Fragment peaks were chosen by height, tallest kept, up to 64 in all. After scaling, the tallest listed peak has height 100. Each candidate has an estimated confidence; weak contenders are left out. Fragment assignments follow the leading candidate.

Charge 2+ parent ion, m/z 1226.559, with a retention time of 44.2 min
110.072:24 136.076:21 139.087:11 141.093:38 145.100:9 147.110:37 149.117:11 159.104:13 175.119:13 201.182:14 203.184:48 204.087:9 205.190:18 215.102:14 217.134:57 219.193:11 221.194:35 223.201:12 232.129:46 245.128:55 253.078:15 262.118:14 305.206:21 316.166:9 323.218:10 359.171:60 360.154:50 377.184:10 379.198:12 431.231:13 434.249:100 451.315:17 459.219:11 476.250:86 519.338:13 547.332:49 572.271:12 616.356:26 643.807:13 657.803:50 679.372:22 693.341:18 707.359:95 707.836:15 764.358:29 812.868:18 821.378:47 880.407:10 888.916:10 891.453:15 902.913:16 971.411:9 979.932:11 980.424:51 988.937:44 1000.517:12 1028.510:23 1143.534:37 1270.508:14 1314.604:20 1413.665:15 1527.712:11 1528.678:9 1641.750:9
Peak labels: [(232.129, "y2 +NV"), (379.198, "y3 +F"), (476.250, "y4 +P"), (434.249, "b1 +(+304.21)-E"), (547.332, "b2 +L"), (707.359, "b3 +C(+57.02)"), (891.453, "b5 +PS"), (1028.510, "b6 +H"), (1143.534, "b7 +D"), (1314.604, "b9 +GN"), (657.803, "b9++"), (1413.665, "b10 +V"), (1527.712, "b11 +N"), (764.358, "b11++"), (1641.750, "b12 +N"), (821.378, "b12++"), (902.913, "b13++ +Y"), (988.937, "b15++ +GD"), (215.102, "y2-NH3"), (459.219, "y4-NH3"), (812.868, "b12-NH3++"), (979.932, "b15-H2O++"), (980.424, "b15-NH3++"), (519.338, "a2"), (679.372, "a3"), (1000.517, "a6"), (217.134, "int(PF-CO)"), (245.128, "int(PF)"), (262.118, "int(FN)"), (359.171, "int(PFN)"), (360.154, "int(DPF)"), (110.072, "H immonium"), (136.076, "Y immonium")]
Candidate sequences:
1. (+304.21)-ELC(+57.02)PSHDGNVNNYGDPFNV, 0.99
Mods: an iTRAQ 8-plex tag on the N-terminus and carbamidomethylation on C3 | Chemical formula: C98[13C]7H154N29[15N]O36S | Share of listed intensity explained: 69% | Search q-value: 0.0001 | Observed mass: 2451.103 Da | Order not shown by the fragments: P4-S5, G8-N9, G14-D15, N18-V19

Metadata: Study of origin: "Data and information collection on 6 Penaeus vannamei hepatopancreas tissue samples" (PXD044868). The sample was sourced from Penaeus vannamei. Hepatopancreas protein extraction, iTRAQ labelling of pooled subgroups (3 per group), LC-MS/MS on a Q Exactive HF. Experimental condition: material: hepatopancreas; treatment: white spot syndrome virus infection; time: 12 h post infection. Proteins were cut into peptides with trypsin. Mass spectrometer used: Q Exactive HF.